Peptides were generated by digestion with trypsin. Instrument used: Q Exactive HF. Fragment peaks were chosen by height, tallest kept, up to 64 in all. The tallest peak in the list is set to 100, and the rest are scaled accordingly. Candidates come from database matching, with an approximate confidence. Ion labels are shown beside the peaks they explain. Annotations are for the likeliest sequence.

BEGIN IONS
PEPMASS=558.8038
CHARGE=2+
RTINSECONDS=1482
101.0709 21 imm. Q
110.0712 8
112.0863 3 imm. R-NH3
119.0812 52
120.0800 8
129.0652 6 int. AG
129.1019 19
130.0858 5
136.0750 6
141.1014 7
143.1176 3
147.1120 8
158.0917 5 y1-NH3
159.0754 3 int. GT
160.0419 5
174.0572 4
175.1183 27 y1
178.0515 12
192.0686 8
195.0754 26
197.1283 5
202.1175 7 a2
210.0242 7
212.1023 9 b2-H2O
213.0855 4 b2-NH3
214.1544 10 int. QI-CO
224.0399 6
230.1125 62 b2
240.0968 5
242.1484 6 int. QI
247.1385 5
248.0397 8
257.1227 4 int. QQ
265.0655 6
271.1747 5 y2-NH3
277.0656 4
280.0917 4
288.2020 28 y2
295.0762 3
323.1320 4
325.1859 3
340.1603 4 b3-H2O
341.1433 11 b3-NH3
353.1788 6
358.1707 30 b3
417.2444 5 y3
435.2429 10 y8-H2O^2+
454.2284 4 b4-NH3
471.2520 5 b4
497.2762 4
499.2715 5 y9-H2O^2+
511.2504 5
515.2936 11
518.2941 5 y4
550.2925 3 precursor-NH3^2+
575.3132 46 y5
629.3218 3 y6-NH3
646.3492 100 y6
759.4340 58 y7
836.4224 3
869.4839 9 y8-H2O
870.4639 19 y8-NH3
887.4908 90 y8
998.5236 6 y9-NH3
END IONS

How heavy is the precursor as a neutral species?
Take the m/z, subtract 1.00728, multiply what remains by 2, and you get 1115.593 Da.

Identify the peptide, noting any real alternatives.
* TQQIAGTELR: 99%

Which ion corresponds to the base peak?
m/z 646.3492 is identified as y6, representing the last 6 residues (AGTELR), charge 1+.

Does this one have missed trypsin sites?
Missed sites: 0.

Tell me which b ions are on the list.
b2, b3 and b4.